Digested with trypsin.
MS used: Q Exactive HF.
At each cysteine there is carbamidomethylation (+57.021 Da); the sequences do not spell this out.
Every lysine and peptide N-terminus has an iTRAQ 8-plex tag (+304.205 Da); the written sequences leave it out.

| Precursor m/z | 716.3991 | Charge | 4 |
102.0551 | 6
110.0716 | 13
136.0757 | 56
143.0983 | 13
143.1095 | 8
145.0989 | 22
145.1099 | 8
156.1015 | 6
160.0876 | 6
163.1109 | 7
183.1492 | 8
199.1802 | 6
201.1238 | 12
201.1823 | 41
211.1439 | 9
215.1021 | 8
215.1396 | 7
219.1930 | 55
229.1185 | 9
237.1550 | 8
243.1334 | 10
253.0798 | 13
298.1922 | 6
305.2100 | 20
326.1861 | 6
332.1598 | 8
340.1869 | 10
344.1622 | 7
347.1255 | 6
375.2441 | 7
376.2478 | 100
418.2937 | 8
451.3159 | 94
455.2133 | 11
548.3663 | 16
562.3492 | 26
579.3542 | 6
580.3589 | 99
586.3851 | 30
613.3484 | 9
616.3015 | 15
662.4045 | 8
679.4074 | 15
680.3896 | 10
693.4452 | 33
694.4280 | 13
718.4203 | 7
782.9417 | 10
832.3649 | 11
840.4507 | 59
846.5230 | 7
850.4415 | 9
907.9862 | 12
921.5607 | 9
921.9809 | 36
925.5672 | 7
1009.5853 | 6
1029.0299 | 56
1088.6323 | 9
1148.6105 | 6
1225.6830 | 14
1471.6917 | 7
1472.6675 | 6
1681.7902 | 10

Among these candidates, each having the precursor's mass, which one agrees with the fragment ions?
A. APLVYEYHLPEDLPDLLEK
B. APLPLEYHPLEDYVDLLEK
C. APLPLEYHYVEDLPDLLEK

Best fit: B
A count of matched b and y ions gives 7 for A, 15 for B and 11 for C.

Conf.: almost certain, 99%
Ions assigned: y1 451.3159, y2 580.3589, y3 693.4452, y5 921.5607, b1 376.2478, b3 586.3851, b6 925.5672, b7 1088.6323, b8 1225.6830, b8++ 613.3484, b10++ 718.4203, b11++ 782.9417, b12++ 840.4507, b13++ 921.9809, b15++ 1029.0299, y2-H2O 562.3492, int PL-CO 183.1492, int DL-CO 201.1238, int PL 211.1439, int VD 215.1021, int LE-CO 215.1396, int DL 229.1185, int LE 243.1334, int PLE 340.1869, int PLED 455.2133, immonium E 102.0551, immonium H 110.0716, immonium Y 136.0757, whole tag 305.2100